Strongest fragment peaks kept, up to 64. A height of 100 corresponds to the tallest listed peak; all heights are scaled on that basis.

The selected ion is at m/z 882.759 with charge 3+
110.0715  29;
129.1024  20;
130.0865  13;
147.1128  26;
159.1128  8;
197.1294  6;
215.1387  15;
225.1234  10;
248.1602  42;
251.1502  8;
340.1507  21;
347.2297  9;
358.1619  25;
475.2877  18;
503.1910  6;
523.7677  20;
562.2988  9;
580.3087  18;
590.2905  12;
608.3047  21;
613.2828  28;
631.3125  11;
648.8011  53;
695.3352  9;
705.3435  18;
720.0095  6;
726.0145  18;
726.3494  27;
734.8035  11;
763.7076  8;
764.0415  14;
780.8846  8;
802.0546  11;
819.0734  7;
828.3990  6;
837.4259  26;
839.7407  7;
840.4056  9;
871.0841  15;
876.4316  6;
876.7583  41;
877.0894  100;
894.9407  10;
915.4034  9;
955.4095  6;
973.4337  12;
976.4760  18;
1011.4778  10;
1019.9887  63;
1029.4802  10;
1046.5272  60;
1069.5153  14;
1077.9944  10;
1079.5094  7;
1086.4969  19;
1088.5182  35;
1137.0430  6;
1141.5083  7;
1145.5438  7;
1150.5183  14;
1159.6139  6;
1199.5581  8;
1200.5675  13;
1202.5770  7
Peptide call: ELDLHSYDLGIENRDATNDQVTK - 99%
Modified residues: none; Theoretical neutral mass: 2645.2569 Da; Intensity explained: 65%; Cleavages seen: 15 of 22; Protein: Isocitrate dehydrogenase [NADP] cytoplasmic (IDH1, O75874); Residues: 36-58; Organism: Homo sapiens; Observed mass: 2645.255 Da
Assigned peaks: y1 = 147.1128, y2 = 248.1602, y3 = 347.2297, y4 = 475.2877, y11^2+ = 631.3125, y14^2+ = 780.8846, y15^2+ = 837.4259, y16^2+ = 894.9407, y17^2+ = 976.4760, y18^2+ = 1019.9887, y19^2+ = 1088.5182, y20^3+ = 763.7076, y21^2+ = 1202.5770, y21^3+ = 802.0546, y22^3+ = 839.7407, b3 = 358.1619, b5 = 608.3047, b6 = 695.3352, b8 = 973.4337, b14^2+ = 828.3990, b20^2+ = 1150.5183, y1-18 = 129.1024, y1-17 = 130.0865, y18-17^2+ = 1011.4778, y19-18^2+ = 1079.5094, b2-18 = 225.1234, b3-18 = 340.1507, b5-18 = 590.2905, b8-18 = 955.4095, b19-17^2+ = 1077.9944, b20-18^2+ = 1141.5083, a2 = 215.1387, a5 = 580.3087, precursor-18^3+ = 876.7583, precursor-17^3+ = 877.0894, int. LH = 251.1502, int. HSYD = 503.1910, immonium H = 110.0715, y20^3+ 13C = 764.0415

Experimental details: Source organism: Homo sapiens. The sample: method: Q Exactive, LC-MS/MS. Fragmentation was done with HCD.